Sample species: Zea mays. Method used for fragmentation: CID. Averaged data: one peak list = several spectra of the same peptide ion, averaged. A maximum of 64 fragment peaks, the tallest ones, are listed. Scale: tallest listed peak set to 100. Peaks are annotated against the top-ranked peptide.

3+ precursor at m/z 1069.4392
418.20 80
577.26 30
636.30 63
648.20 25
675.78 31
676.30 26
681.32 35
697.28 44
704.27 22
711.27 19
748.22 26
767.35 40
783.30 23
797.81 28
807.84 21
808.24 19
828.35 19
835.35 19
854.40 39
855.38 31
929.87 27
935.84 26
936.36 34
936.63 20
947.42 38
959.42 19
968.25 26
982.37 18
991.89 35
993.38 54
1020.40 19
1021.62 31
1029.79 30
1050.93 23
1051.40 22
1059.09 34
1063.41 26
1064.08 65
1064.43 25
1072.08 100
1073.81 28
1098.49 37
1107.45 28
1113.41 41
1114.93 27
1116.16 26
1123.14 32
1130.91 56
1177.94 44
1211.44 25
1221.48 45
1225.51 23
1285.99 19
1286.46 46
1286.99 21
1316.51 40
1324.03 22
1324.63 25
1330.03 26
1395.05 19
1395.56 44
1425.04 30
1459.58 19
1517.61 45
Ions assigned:
y4 418.20
y6 +AF 636.30
y7 +M 767.35
y8 +S 854.40
y11 +QDQ 1225.51
b5 577.26
b8 +C[Carbamidomethyl]PI 947.42
b9 +C[Carbamidomethyl] 1107.45
b11^2 +DQ 675.78
b12^2 +G 704.27
b22^2 1285.99
b24^2 +AF 1395.05
y21-H2O^2 1177.94
b17-H2O^2 982.37
b21-H2O^2 1211.44
p-H2O^3 1063.41
b24^2 isotope 1395.56
Candidate peptides:
- NHPLDC[Carbamidomethyl]PIC[Carbamidomethyl]DQGGEC[Carbamidomethyl]DLQDQSMAFGADR [90%]
Modifications: carbamidomethylation on C6, carbamidomethylation on C9 and carbamidomethylation on C15 | Intensity explained: 28% | Cleavages seen: 10 of 27 | Order not shown by the fragments: N1-D5, C6-I8, D10-Q11, G13-L17, Q18-Q20, A23-F24, G25-R28